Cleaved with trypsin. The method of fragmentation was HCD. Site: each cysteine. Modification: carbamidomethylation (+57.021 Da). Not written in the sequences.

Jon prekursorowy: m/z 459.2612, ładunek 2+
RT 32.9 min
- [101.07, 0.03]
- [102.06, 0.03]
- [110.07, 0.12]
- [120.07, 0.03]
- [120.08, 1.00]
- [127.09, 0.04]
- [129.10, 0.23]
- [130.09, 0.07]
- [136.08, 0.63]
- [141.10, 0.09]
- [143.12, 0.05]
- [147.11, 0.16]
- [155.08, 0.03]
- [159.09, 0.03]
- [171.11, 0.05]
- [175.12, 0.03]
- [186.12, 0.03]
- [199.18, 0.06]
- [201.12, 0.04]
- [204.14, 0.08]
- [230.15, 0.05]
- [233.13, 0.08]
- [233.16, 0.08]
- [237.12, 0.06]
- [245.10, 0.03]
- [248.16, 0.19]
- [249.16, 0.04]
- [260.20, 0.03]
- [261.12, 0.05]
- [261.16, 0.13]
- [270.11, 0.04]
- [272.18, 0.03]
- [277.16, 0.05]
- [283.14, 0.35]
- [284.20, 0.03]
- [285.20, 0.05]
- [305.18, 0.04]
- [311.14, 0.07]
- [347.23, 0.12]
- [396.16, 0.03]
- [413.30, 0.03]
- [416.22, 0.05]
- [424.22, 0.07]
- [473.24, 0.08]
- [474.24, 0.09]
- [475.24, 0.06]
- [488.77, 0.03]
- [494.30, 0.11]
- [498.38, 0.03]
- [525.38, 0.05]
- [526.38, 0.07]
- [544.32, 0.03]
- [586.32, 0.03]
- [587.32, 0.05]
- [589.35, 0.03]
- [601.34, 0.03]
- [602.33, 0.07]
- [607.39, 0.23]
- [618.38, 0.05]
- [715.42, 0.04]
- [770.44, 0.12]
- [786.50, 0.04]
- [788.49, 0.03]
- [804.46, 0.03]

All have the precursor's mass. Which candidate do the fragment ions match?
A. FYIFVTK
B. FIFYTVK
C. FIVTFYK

The peptide is FYIFVTK (A). Compare the matched b and y ions: 8 for A, 4 for B and 3 for C.

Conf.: 99%
Assignments: 147.11 [y1 +K] | 248.16 [y2 +T] | 347.23 [y3 +V] | 494.30 [y4 +F] | 607.39 [y5 +I] | 770.44 [y6 +Y] | 311.14 [b2 +FY] | 424.22 [b3 +I] | 129.10 [y1-18] | 130.09 [y1-17] | 230.15 [y2-18] | 283.14 [a2] | 201.12 [VT internal] | 233.16 [IF-28 internal] | 249.16 [YI-28 internal] | 261.16 [IF internal] | 277.16 [YI internal] | 120.08 [imm F] | 136.08 [imm Y]